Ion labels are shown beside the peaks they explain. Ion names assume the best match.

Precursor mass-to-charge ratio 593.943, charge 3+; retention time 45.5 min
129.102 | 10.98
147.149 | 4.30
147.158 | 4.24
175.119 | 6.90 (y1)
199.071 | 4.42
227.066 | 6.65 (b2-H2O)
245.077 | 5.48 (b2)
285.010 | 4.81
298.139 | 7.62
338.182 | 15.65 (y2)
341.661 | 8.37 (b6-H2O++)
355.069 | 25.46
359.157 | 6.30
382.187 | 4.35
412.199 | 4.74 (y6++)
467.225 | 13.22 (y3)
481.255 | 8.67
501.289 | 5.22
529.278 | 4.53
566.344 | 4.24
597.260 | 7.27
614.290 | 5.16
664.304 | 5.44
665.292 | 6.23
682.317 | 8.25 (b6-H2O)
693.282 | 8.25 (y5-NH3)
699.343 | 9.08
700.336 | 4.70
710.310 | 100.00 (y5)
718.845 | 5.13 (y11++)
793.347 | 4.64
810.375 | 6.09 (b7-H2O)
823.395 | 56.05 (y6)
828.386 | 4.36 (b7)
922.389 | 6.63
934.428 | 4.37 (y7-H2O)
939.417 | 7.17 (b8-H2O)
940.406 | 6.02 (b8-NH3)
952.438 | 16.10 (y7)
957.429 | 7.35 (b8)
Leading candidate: EDVKNNQELDQEYR - 99%
Mods: none
Chemical formula: C73H114N22O30
Theoretical neutral mass: 1778.8071 Da
Explained intensity: 67%
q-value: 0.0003

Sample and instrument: Taxon: Saccharomyces cerevisiae. Purified proteins crosslinked with BS3 (or EDC/NHS), resolved by SDS-PAGE, bands reduced, alkylated, digested with GluC plus trypsin or trypsin only; EASY-Spray 50 cm C18 nanoLC, Orbitrap Fusion Lumos, high/high MS and MS2 in Orbitrap. The sample: material: recombinant full-length Sgo1 with condensin holo-complex; treatment: BS3 crosslinking; extract: gel band, GluC then trypsin digest. Digestion enzyme: trypsin. The instrument was Orbitrap Fusion Lumos.